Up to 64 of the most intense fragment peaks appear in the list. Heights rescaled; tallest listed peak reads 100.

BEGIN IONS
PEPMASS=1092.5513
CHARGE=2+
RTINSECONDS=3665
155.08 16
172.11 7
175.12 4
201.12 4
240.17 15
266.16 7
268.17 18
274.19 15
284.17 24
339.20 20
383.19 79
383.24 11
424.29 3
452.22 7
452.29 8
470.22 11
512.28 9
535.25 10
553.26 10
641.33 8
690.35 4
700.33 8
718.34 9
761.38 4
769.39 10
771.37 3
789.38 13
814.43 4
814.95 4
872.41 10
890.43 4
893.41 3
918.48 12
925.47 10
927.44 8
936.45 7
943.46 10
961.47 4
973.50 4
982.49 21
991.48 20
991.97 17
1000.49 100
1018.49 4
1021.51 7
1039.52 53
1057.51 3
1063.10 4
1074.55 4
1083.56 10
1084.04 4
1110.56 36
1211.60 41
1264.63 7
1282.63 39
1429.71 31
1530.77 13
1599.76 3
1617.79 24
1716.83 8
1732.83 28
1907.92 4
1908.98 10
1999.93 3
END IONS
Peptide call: ALPGIDSTFATAGGGVQEEVHK
Chance of being right: 0.99
Next best: none close
PTMs: none
Formula: C95H150N26O33
Error: +1.0 ppm
Explained intensity: 78%
Protein: RND transporter, hydrophobe/amphiphile efflux-1 (HAE1) family (MXAN_2967, Q1D847)
Position in protein: 583-604
Organism: Myxococcus xanthus
Neutral mass: 2183.088 Da
Residues the ladder does not order: A1-L2, P3-G4, G15-V16, H21-K22
Peak labels: 155.08 (int. PG), 266.16 (y2-H2O), 268.17 (int. LPG), 284.17 (y2), 339.20 (b4), 383.19 (int. PGID), 383.24 (y3), 424.29 (a5), 452.29 (b5), 470.22 (int. PGIDS), 512.28 (y4), 641.33 (y5), 769.39 (y6), 925.47 (y8), 943.46 (y19-NH3^2), 973.50 (b10), 982.49 (y9), 991.48 (y20-H2O^2), 991.97 (y20-NH3^2), 1000.49 (y20^2), 1021.51 (y10-H2O), 1039.52 (y10), 1074.55 (b11), 1083.56 (precursor-H2O^2), 1084.04 (precursor-NH3^2), 1110.56 (y11), 1211.60 (y12), 1264.63 (y13-H2O), 1282.63 (y13), 1429.71 (y14), 1530.77 (y15), 1599.76 (y16-H2O), 1617.79 (y16), 1732.83 (y17)

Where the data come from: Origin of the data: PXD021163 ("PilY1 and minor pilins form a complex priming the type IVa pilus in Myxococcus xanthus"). The sample comes from Myxococcus xanthus DK 1622. Proteins were digested with trypsin. MS used: Q Exactive.